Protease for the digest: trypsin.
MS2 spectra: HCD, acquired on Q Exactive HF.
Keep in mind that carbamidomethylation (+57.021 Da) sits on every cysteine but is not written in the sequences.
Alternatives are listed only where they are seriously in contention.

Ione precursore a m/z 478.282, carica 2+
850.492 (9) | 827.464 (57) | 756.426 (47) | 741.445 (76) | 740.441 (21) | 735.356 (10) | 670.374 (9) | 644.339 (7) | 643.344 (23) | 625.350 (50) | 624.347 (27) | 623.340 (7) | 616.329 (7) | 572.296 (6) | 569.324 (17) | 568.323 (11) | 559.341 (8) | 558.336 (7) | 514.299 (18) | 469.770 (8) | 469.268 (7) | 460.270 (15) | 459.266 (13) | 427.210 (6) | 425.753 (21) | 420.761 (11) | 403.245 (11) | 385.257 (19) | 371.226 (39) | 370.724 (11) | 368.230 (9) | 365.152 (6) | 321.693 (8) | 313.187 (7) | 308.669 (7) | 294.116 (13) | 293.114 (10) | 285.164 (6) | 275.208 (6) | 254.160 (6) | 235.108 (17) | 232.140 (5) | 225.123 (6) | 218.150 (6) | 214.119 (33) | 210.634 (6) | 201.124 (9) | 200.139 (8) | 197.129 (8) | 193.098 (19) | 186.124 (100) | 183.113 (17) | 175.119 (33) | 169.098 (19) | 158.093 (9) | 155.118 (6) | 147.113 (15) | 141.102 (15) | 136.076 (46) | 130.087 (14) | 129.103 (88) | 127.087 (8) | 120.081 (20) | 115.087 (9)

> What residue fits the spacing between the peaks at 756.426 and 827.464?
A residue mass of 71.037, that of alanine (A), matches the observed gap of 71.038.

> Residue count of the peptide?
8 residues in total.

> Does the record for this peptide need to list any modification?
No reportable modification.

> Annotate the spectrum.
158.093 y1-17 | 175.119 y1 | 183.113 b2-17 | 200.139 b2 | 368.230 y3-17 | 385.257 y3 | 469.770 precursor-17(2+) | 514.299 y4 | 643.344 y5 | 756.426 y6 | 827.464 y7

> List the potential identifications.
KALEEPLR
Estimated confidence: 99%
Runners-up: none

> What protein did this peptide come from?
Chaperonin GroEL (groEL, Q18CT5), residues 444 to 451.

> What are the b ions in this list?
b2.